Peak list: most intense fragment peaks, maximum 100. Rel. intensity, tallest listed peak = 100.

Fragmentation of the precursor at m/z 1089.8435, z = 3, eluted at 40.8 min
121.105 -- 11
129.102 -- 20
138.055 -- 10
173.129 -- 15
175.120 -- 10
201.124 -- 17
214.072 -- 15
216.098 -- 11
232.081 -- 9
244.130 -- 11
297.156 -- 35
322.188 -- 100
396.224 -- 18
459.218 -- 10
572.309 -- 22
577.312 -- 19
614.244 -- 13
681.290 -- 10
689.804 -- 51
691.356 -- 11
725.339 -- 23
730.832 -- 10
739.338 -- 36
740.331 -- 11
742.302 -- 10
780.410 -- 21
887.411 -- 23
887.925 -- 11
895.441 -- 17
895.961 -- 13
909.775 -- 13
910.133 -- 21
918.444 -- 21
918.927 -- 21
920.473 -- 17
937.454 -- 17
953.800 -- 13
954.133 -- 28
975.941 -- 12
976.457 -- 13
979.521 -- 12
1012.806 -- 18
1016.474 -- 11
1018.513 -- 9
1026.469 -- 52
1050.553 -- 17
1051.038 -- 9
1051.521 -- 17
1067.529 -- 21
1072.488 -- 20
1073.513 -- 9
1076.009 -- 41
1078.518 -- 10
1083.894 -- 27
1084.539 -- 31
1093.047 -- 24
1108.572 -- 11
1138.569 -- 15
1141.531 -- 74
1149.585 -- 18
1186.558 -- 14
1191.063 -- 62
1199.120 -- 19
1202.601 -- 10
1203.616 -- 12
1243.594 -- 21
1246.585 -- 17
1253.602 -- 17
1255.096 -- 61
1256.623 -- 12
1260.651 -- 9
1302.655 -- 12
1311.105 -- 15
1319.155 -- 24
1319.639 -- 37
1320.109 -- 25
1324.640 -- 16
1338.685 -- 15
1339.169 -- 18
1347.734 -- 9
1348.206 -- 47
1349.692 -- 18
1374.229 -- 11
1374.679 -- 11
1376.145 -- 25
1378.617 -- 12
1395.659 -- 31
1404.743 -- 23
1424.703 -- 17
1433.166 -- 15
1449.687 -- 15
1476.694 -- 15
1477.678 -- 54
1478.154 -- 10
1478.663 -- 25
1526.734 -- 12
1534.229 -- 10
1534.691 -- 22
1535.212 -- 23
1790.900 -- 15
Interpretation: VTDSNNQQVMVTDRGTMFGYQDMIVDFR
Reliability: 0.90
Lower-ranked matches: n/a
Calculated mass: 3266.4795 Da | Precursor mass error: +8.9 ppm | Explained intensity: 31% | Cleavages seen: 17 of 27 | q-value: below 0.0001 | Protein match: 3-deoxy-8-phosphooctulonate synthase (Celly_2269, F0RG98)
Explained peaks: 175.12 y1; 322.19 y2; 780.41 y6; 895.44 y7; 1186.56 y9; 1243.59 y10; 918.44 y15(2+); 975.94 y16(2+); 1026.47 y17(2+); 1076.01 y18(2+); 1141.53 y19(2+); 1191.06 y20(2+); 1255.10 y21(2+); 1376.15 y23(2+); 1433.17 y24(2+); 1476.69 y25(2+); 201.12 b2; 1246.59 y21-NH3(2+); 614.24 b6-NH3; 742.30 b7-NH3; 173.13 a2

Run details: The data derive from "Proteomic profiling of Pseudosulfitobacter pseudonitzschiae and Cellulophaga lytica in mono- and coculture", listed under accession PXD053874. The study's record names Cellulophaga lytica and Pseudosulfitobacter pseudonitzschiae. Sample conditions: material: cells from agar colonies; medium: RMAR agar (1.2% agar). Peptides were generated by digestion with trypsin. Measured on Orbitrap Exploris 480 (HCD).